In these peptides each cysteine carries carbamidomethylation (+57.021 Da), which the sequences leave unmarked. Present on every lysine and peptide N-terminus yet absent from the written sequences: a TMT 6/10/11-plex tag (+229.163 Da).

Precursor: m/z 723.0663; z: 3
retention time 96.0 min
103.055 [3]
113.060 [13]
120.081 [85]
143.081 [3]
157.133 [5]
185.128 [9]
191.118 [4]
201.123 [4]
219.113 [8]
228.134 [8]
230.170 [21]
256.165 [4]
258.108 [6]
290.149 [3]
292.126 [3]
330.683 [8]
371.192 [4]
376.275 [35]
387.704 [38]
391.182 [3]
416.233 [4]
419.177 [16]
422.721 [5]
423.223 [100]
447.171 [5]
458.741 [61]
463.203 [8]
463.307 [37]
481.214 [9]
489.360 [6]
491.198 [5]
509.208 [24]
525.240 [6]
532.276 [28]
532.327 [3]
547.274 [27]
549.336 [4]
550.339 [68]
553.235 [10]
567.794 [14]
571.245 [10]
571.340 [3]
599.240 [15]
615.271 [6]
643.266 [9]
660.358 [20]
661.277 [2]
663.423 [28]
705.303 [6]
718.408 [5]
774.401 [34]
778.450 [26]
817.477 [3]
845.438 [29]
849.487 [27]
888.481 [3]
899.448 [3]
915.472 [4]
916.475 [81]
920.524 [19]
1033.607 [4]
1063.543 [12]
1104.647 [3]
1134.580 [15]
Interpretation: DAMLNAAFALAADISSK
Conf.: confident, 99%
Modifications: only the fixed ones | Monoisotopic mass: 2166.1760 Da | Precursor error: +0.5 ppm | Share of listed intensity explained: 60% | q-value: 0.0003 | Taxon: Mus musculus
Ion assignments: immonium F (120.081) | internal AA (143.081) | internal AL-CO (157.133) | internal AL (185.128) | internal AF-CO (191.118) | internal IS (201.123) | internal AF (219.113) | internal LN (228.134) | whole tag (230.170) | internal ALA (256.165) | internal AAD (258.108) | internal AAF (290.149) | internal LAAD (371.192) | y1 (376.275) | b2 (416.233) | y2 (463.307) | y3-H2O (532.327) | b3 (547.274) | y3 (550.339) | b4 (660.358) | y4 (663.423) | b5 (774.401) | y5 (778.450) | b6 (845.438) | y6 (849.487) | a7 (888.481) | b7-NH3 (899.448) | b7 (916.475) | y7 (920.524) | y8 (1033.607) | b8 (1063.543) | y9 (1104.647) | b9 (1134.580)

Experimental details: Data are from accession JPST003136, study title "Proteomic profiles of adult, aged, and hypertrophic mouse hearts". The sample was taken from Mus musculus. Sample conditions: strain: C57BL/6J; material: heart left ventricle. Proteins were cut into peptides with trypsin. Fragmentation: HCD; instrument: Q Exactive.